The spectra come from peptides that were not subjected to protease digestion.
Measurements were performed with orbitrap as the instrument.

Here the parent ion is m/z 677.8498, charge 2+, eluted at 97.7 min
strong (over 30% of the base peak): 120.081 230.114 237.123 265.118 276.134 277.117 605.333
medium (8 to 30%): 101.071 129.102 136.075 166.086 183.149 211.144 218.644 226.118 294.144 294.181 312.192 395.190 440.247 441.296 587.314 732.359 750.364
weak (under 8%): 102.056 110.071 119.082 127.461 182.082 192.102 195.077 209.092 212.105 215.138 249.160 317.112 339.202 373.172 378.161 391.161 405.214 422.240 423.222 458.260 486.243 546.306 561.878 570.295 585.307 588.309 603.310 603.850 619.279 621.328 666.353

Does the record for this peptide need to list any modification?
No, there is none to report.

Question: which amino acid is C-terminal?
It is phenylalanine (F).

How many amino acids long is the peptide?
Number of residues: 12.

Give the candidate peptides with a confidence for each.
#1 TYIGSVEPLTQF	near certain

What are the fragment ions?
166.086  y1
294.144  y2
395.190  y3
605.333  y5
265.118  b2
621.328  b6
750.364  b7
276.134  y2-H2O
277.117  y2-NH3
378.161  y3-NH3
587.314  y5-H2O
588.309  y5-NH3
603.310  b6-H2O
732.359  b7-H2O
237.123  a2
183.149  PL-CO internal
211.144  PL internal
212.105  TQ-H2O internal
215.138  LT internal
230.114  TQ internal
294.181  PLT-H2O internal
312.192  PLT internal
373.172  GSVE internal
440.247  PLTQ internal
101.071  Imm-Q
102.056  Imm-E
120.081  Imm-F
136.075  Imm-Y

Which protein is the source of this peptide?
DNA topoisomerase 2-beta (TOP2B, Q02880), residues 70 to 81.

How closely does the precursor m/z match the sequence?
The m/z calculates to 677.8481, so the error is +2.5 ppm.

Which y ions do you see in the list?
y1, y2, y3 and y5.

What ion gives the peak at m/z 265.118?
The ion b2 gives the peak at m/z 265.118; it corresponds to the first 2 residues (TY), charge 1+.